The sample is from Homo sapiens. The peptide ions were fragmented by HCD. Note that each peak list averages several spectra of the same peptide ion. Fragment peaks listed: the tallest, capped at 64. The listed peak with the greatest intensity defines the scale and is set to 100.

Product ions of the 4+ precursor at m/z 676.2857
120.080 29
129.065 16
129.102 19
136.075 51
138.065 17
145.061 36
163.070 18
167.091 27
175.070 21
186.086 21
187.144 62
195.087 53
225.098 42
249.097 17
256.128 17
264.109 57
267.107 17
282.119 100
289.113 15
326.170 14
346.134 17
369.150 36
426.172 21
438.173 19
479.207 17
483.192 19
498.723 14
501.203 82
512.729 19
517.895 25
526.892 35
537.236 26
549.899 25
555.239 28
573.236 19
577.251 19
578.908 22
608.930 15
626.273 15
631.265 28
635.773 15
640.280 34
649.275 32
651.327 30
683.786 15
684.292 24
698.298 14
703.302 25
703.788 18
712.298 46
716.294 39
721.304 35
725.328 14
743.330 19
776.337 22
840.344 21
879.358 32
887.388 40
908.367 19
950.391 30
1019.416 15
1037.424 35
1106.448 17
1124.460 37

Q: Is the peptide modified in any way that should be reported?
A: No.

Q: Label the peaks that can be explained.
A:
- 163.070: y2
- 501.203: y6
- 716.294: y8
- 879.358: y9
- 950.391: y10
- 1037.424: y11
- 1124.460: y12
- 631.265: y13(2+)
- 908.367: y19(2+)
- 145.061: b2
- 282.119: b3
- 369.150: b4
- 887.388: b9
- 512.729: b10(2+)
- 577.251: b11(2+)
- 649.275: b13(2+)
- 721.304: b15(2+)
- 526.892: b16(3+)
- 289.113: y4-H2O
- 346.134: y5-H2O
- 483.192: y6-H2O
- 1019.416: y11-H2O
- 1106.448: y12-H2O
- 264.109: b3-H2O
- 438.173: b5-H2O
- 537.236: b6-H2O
- 640.280: b13-H2O(2+)
- 683.786: b14-H2O(2+)
- 712.298: b15-H2O(2+)
- 167.091: int. GH-CO
- 175.070: int. SS
- 186.086: int. GQ
- 195.087: int. GH
- 225.098: int. HS
- 249.097: int. HE-H2O
- 267.107: int. HE
- 120.080: Imm-F
- 136.075: Imm-Y
- 684.292: b14-H2O(2+) 13C

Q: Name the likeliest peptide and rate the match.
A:
1. SGHSSVFGQHESGSGHSSAYSQHGSGSG	almost certain